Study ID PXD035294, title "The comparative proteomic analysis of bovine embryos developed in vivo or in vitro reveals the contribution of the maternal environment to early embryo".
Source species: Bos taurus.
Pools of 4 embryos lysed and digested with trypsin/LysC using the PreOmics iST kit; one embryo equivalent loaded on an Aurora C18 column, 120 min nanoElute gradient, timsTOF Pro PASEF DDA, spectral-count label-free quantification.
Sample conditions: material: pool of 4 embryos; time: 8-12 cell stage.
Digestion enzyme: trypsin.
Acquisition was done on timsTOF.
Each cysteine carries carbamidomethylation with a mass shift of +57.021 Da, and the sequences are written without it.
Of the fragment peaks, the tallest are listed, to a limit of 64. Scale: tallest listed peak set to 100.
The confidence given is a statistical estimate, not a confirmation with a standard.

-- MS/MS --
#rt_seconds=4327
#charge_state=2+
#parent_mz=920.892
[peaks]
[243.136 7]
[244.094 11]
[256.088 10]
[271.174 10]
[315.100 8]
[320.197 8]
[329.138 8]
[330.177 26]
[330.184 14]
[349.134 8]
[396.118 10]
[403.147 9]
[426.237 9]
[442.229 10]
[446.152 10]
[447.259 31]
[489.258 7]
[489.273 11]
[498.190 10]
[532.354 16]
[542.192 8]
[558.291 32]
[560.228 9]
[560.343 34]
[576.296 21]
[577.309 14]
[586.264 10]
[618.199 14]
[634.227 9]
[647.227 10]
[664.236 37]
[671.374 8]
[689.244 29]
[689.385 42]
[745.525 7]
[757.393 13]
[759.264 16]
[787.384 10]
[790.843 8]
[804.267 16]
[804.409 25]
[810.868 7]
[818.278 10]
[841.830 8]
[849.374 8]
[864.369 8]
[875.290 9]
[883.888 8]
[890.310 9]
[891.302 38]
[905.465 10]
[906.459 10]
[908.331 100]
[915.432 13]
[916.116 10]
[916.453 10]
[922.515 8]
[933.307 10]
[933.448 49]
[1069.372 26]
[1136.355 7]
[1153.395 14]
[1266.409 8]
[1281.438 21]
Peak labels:
349.134 y(3) +SEN
664.236 y(6) +EAD
908.331 y(8) +PM[Oxidation]
1281.438 y(11) +EDE
447.259 b(4)
560.343 b(5) +L
689.385 b(6) +E
804.409 b(7) +D
933.448 b(8) +E
244.094 y(2)-H2O
446.152 y(4)-H2O
890.310 y(8)-H2O
891.302 y(8)-NH3
330.184 b(3)-H2O
671.374 b(6)-H2O
915.432 b(8)-H2O
320.197 a(3)
403.147 internal EADS
489.273 internal FVLE
647.227 internal PM[Oxidation]EADS
Potential peptides:
* LSFVLEDEPM[Oxidation]EADSEN, very likely
Modifications: oxidation on M10 | Molecular formula: C77H117N17O33S | Monoisotopic mass: 1839.7720 Da | Backbone bonds with an ion: 7 of 15 | Taxon: Bos taurus | Residues whose order the peaks leave open: L1-V4, P9-M10, E11-D13, S14-N16